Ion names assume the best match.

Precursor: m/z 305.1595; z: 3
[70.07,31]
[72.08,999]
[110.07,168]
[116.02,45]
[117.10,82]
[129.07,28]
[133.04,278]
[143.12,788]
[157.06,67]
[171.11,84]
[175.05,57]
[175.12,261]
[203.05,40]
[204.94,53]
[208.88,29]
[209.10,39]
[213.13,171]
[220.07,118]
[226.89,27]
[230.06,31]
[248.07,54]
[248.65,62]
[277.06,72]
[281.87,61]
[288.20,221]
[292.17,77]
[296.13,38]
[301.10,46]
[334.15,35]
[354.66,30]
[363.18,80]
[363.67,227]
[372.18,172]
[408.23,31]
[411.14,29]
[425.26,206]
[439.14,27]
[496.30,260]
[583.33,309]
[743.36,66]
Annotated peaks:
- 175.12: y1 +R
- 288.20: y2 +L
- 425.26: y3 +H
- 213.13: y3++
- 496.30: y4 +A
- 248.65: y4++
- 583.33: y5 +S
- 292.17: y5++
- 743.36: y6 +C[Carbamidomethyl]
- 372.18: y6++
- 171.11: b2 +AV
- 408.23: y3-NH3
- 363.18: y6-H2O++
- 363.67: y6-NH3++
- 143.12: a2
- 209.10: internal AH
- 220.07: internal C[Carbamidomethyl]S-CO
- 230.06: internal C[Carbamidomethyl]S-H2O
- 248.07: internal C[Carbamidomethyl]S
- 296.13: internal SAH
- 72.08: Imm-V
- 110.07: Imm-H
- 133.04: Imm-C(cam)
Suggested sequence: AVC[Carbamidomethyl]SAHLR
Probability: 0.99
Runners-up: nothing close
Modifications: carbamidomethylation on C3
Precursor mass error: -3.6 ppm
Matched intensity: 86%
Bonds covered: 6 of 7
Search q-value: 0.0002

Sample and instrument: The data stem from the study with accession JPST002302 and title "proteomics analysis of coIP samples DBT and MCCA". Organism(s): Mus musculus. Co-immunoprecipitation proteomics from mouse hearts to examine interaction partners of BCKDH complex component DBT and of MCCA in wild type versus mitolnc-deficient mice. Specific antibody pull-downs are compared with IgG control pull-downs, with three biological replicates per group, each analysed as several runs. Conditions of this sample: genotype: wild type; treatment: anti-MCCA antibody pull-down. The protein sample was treated with trypsin for digestion. Fragment spectra were generated by HCD and measured on Q Exactive.